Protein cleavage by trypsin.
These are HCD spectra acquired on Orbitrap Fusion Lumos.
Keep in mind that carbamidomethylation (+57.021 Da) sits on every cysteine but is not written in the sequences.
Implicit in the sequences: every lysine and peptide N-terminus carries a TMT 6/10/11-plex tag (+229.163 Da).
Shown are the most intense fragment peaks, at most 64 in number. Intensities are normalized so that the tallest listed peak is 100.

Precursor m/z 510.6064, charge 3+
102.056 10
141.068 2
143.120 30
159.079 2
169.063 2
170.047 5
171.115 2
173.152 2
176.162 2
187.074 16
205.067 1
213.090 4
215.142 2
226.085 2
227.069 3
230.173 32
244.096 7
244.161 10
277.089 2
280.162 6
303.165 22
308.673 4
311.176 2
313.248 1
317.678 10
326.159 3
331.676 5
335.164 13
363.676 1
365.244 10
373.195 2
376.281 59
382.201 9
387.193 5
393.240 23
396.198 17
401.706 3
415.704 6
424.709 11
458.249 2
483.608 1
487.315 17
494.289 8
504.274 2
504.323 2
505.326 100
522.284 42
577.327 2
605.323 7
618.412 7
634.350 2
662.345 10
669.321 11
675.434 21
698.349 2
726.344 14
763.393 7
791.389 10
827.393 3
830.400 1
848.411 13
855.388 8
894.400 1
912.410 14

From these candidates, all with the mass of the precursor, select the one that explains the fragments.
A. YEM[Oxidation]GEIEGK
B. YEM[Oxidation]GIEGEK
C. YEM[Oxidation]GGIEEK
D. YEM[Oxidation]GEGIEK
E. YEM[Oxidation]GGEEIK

Candidate D, YEM[Oxidation]GEGIEK. The number of matched b and y ions is 7 for A, 6 for B, 8 for C, 10 for D and 7 for E.

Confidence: 0.99
Annotation: {"102.056": "imm. E", "143.120": "internal-GI-28", "159.079": "internal-GE-28", "169.063": "internal-GE-18", "171.115": "internal-GI", "187.074": "internal-GE", "205.067": "internal-M[Oxidation]G", "226.085": "internal-GEG-18", "230.173": "tag ion", "244.096": "internal-GEG", "244.161": "y2-18^2+", "277.089": "internal-EM[Oxidation]", "365.244": "a1", "376.281": "y1", "393.240": "b1", "487.315": "y2-18", "494.289": "a2", "504.274": "b2-18", "505.326": "y2", "522.284": "b2", "605.323": "b3-64", "618.412": "y3", "662.345": "b4-64", "669.321": "b3", "675.434": "y4", "698.349": "a4", "726.344": "b4", "791.389": "b5-64", "827.393": "a5", "848.411": "b6-64", "855.388": "b5", "894.400": "b6-18", "912.410": "b6"}